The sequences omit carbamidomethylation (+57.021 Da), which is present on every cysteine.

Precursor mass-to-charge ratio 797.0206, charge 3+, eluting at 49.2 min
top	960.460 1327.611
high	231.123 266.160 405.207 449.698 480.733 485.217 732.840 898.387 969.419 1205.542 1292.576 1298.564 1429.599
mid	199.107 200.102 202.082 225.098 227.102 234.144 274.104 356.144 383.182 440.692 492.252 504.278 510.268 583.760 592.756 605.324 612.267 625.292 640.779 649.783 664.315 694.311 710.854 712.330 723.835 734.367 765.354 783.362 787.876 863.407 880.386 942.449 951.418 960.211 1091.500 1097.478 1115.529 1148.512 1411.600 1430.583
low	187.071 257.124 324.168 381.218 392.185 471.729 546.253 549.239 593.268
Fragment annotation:
y9 960.460
y9(2+) 480.733
b9 898.387
y13 1292.576
y12 1205.542
b10 969.419
b14 1298.564
b15 1429.599
y4 405.207
b9(2+) 449.698
b10(2+) 485.217
b11 1097.478
y11 1148.512
b6 625.292
b8 783.362
y6 605.324
y7 734.367
y5 504.278
b8-H2O(2+) 383.182
b14(2+) 649.783
y8 863.407
b13-H2O(2+) 612.267
b5 510.268
b12(2+) 592.756
int(PEE) 356.144
y9-H2O 942.449
b8-H2O 765.354
y2 234.144
b7 712.330
int(NS) 202.082
b14-H2O(2+) 640.779
b12-H2O(2+) 583.760
y10 1091.500
b2 225.098
int(AQ) 200.102
b9-H2O(2+) 440.692
b7-H2O 694.311
b5-H2O 492.252
int(PE) 227.102
b15-H2O 1411.600
b9-H2O 880.386
int(DSA) 274.104
int(PE-CO) 199.107
b10-H2O 951.418
y9-H2O(2+) 471.729
y10(2+) 546.253
b8(2+) 392.185
b11(2+) 549.239
int(AD) 187.071
b3 324.168
Possible peptides:
  HSVSVDSADAQSGGMPEETVGNSK | 0.99
Elemental formula: C95H153N29O41S
Calculated monoisotopic mass: 2388.0499 Da
Share of listed intensity explained: 75%
Stretches of unproven order: H1-S2, S4-V5, G21-N22, S23-K24

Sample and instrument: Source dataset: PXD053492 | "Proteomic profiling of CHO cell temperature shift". Origin (species): Cricetulus griseus. The sample: strain: CHO-K1 (monoclonal antibody producing); material: cells; medium: SFM-II; treatment: temperature shift to 31 °C. The protein sample was treated with trypsin for digestion. Setup: Orbitrap Eclipse, HCD.